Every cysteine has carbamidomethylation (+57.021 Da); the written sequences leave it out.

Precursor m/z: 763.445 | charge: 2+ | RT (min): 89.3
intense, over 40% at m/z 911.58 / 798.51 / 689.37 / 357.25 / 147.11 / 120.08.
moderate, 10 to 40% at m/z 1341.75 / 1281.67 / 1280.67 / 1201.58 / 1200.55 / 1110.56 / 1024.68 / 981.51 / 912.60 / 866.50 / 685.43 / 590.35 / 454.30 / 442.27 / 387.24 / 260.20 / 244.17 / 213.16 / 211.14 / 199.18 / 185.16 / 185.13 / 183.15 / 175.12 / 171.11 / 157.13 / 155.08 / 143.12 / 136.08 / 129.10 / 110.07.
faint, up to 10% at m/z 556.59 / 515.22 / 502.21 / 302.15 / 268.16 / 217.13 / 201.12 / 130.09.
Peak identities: 147.11: y1, 260.20: y2, 357.25: y3, 685.43: y6, 798.51: y7, 911.58: y8, 1024.68: y9, 1341.75: y12, 185.13: b2, 502.21: b5, 129.10: y1-H2O, 130.09: y1-NH3, 157.13: a2, 183.15: int(IP-CO), 201.12: int(SL), 211.14: int(IP), 442.27: int(LLSQ)
Top hit: LADDSLLLSQIPLK
Conf.: very high
Lower-ranked matches: n/a
Formula: C69H120N16O22 | Theoretical neutral mass: 1524.8763 Da | Cleavages seen: 8 of 13 | Source protein: protein-serine/threonine phosphatase (LOC101247564, A0A3Q7EQE4) | Protein positions: 67-80 | Neutral mass: 1524.875 Da | Residues whose order the peaks leave open: L1-A2, D3-S5, S9-I11
Further peaks fit a co-eluting peptide: FPGIEDYISSGVLK (2+, m/z 762.90): 302.15: b3, 590.35: y6, 866.50: y8, 1110.56: y10, 1280.67: y12

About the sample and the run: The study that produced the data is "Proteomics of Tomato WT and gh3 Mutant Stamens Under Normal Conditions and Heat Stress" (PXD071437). The biological material was derived from Solanum lycopersicum. Experimental condition: strain: Micro-Tom; material: stamens from 10 mm floral buds. Protease: trypsin. The instrument was Q Exactive.